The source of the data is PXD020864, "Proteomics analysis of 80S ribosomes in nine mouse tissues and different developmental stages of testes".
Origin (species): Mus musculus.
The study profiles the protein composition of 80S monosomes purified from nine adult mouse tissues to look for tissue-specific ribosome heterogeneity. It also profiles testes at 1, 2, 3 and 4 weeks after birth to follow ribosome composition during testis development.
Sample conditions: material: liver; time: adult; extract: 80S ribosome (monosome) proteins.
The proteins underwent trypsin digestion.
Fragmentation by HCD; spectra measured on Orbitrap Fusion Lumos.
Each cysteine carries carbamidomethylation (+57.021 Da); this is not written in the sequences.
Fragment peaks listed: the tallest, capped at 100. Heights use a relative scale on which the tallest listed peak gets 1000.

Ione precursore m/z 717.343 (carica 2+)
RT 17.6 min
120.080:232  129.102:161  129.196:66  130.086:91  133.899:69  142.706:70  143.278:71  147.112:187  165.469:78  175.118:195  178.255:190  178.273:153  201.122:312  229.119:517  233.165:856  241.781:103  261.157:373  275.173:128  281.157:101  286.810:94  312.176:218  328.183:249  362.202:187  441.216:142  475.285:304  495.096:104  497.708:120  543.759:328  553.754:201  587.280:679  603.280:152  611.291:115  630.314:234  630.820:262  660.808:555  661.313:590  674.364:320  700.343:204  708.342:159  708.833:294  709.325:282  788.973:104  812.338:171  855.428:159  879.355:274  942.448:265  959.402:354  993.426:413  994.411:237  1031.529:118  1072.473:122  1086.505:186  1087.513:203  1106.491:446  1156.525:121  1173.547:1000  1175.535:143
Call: DIVLNGHEDEHR, very high, 99%
Modifications: none; Elemental formula: C59H92N20O22; Calculated monoisotopic mass: 1432.6695 Da; Intensity explained: 25%; Bond coverage: 7 of 11; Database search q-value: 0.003; Observed mass: 1432.671 Da; Stretches of unproven order: D1-I2, G6-D9
Ions assigned:
y1: 175.118
a2: 201.122
b2: 229.119
y2: 312.176
b3: 328.183
y3: 441.216
y9++: 553.754
y10++: 603.280
precursor-H2O++: 708.342
precursor-NH3++: 708.833
y7: 879.355
y8: 993.426
y9: 1106.491
Likely interfering peptide: IFSGSSHQDLSQK, charge 2, m/z 717.35; its peaks: y1 147.112, b2 261.157, y3 362.202, y4 475.285, y7 855.428, y10 1086.505, y11 1173.547